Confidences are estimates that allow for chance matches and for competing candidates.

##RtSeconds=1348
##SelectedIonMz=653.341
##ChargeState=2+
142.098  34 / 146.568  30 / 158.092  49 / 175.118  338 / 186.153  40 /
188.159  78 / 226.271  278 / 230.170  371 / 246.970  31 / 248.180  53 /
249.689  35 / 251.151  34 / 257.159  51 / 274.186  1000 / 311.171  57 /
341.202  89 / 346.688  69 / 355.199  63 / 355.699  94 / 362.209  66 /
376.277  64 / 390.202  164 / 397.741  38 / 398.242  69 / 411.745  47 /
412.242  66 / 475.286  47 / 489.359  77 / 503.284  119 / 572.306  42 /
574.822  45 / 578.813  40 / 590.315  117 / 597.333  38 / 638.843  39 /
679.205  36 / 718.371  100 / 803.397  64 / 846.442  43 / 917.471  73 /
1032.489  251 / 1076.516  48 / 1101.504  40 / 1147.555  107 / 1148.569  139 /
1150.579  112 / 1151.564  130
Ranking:
#1 [+229.1629]-C[+57.0215]LSQQADVR 0.99
Calculated mass: 1304.6710 Da; Protein: Fanconi anemia group I protein (FANCI, Q9NVI1); Position in protein: 594-602
Peak labels: 274.186 = y2; 230.170 = tag ion; 175.118 = y1; 1032.489 = b7; 390.202 = b1; 503.284 = b2; 590.315 = b3; 718.371 = b4; 917.471 = b6; 362.209 = a1; 803.397 = y7; 257.159 = y2-NH3; 158.092 = y1-NH3; 475.286 = a2; 846.442 = b5; 572.306 = b3-H2O

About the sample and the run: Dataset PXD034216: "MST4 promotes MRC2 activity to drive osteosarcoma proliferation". The sample material stems from Homo sapiens. Sample conditions: strain: SaOS-2; material: osteosarcoma cells; tmt mix: MST4 overexpression and empty vector control, three replicates each. Proteolytic enzyme: trypsin. These are HCD spectra acquired on Orbitrap Fusion.